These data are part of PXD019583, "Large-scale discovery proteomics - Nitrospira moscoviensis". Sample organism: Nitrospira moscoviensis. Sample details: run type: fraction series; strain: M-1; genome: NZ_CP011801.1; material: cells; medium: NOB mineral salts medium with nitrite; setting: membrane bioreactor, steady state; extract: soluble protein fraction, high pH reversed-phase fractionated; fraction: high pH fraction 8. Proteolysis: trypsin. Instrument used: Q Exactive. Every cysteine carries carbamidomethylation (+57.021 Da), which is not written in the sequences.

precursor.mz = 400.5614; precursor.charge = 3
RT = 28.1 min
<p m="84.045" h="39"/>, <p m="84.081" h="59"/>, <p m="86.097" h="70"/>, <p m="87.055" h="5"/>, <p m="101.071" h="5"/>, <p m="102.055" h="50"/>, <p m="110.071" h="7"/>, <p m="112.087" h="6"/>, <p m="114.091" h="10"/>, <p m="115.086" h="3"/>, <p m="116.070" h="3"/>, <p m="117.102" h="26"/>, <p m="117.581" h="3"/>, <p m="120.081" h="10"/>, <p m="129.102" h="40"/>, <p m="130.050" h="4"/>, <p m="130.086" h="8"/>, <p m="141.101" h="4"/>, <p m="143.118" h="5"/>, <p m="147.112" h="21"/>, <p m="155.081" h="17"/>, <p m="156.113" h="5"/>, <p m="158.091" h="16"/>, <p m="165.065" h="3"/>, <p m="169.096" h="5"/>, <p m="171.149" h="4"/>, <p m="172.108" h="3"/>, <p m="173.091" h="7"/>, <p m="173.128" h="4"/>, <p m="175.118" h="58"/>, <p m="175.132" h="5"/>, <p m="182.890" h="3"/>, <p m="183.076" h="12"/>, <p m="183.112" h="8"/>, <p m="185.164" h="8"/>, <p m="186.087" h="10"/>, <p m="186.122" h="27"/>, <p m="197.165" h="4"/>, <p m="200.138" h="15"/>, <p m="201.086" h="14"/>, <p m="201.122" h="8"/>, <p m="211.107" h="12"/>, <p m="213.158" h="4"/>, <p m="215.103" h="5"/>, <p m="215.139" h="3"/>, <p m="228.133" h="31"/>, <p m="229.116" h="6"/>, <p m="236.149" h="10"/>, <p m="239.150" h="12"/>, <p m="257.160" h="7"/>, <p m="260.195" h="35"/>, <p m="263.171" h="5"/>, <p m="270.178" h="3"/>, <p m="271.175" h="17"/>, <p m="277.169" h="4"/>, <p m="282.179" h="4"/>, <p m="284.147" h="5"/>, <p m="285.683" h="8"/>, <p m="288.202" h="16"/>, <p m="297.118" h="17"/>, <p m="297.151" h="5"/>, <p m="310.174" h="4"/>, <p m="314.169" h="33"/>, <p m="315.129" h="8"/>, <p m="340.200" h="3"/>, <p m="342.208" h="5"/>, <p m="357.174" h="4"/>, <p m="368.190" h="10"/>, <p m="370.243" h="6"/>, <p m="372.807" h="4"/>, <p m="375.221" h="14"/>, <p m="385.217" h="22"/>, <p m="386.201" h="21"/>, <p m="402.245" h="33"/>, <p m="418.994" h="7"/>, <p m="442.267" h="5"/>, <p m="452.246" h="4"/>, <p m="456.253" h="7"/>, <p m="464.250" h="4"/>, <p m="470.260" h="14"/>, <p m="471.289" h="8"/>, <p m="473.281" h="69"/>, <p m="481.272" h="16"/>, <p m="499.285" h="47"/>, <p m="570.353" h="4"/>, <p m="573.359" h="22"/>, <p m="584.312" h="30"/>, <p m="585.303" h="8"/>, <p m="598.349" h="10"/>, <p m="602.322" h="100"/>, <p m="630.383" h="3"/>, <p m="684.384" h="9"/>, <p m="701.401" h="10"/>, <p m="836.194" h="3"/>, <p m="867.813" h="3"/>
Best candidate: GKAELVEANLR 99%
Formula: C51H90N16O17 | Monoisotopic mass: 1198.6670 Da | Precursor mass error: -3.8 ppm | Protein's organism: Nitrospira moscoviensis | Precursor neutral mass: 1198.662 Da | Residues the ladder does not order: G1-K2
Peak annotations:
84.045  immonium E-H2O
84.081  immonium K-NH3
86.097  immonium L/I
87.055  immonium N
102.055  immonium E
112.087  immonium R-NH3
158.091  y1-NH3
169.096  b2-NH3
173.091  AE-CO internal
175.118  y1
183.076  AE-H2O internal
185.164  LV-CO internal
186.087  AN internal
186.122  b2
200.138  KA internal
201.086  AE internal
201.122  VE-CO internal
211.107  VE-H2O internal
213.158  LV internal
228.133  NL internal
229.116  VE internal
239.150  b3-H2O
257.160  b3
271.175  y2-NH3
288.202  y2
297.118  EAN-H2O internal
314.169  AEL internal
315.129  EAN internal
368.190  b4-H2O
385.217  y3-NH3
386.201  b4
402.245  y3
442.267  KAEL internal
456.253  y4-NH3
471.289  a5
473.281  y4
481.272  b5-H2O
499.285  b5
584.312  y5-H2O
598.349  b6
602.322  y5